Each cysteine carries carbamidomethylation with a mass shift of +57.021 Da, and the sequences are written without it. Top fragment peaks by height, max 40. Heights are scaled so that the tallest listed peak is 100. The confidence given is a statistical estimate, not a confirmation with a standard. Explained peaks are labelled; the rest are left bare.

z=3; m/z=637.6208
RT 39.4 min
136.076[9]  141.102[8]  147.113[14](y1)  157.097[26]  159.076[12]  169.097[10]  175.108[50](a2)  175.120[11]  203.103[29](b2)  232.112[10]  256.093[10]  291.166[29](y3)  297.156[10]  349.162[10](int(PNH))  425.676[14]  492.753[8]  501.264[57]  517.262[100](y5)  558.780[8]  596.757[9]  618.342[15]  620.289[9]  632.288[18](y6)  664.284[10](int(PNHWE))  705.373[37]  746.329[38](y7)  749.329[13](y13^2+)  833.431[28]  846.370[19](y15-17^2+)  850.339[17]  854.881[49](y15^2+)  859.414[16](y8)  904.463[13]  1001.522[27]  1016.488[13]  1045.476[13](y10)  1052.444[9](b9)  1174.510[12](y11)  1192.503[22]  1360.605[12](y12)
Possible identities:
1) TTPNHWEGEINDPESGK, firm, 99%
PTMs: none
Formula: C81H119N23O31
Calculated mass: 1909.8442 Da
Precursor mass error: -1.9 ppm
Explained intensity: 53%
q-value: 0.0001
Observed mass: 1909.841 Da
Residues whose order the peaks leave open: P3-N4, G8-E9, P13-E14, S15-G16

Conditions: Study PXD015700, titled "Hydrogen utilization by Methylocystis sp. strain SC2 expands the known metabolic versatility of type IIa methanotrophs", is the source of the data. Organism of origin: Methylocystis hydrogenophila. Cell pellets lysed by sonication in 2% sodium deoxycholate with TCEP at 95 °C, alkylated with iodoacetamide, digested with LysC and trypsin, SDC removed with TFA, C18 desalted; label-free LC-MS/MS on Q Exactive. Conditions of this sample: strain: SC2; material: cells. The digest was prepared with trypsin. Which instrument? Q Exactive.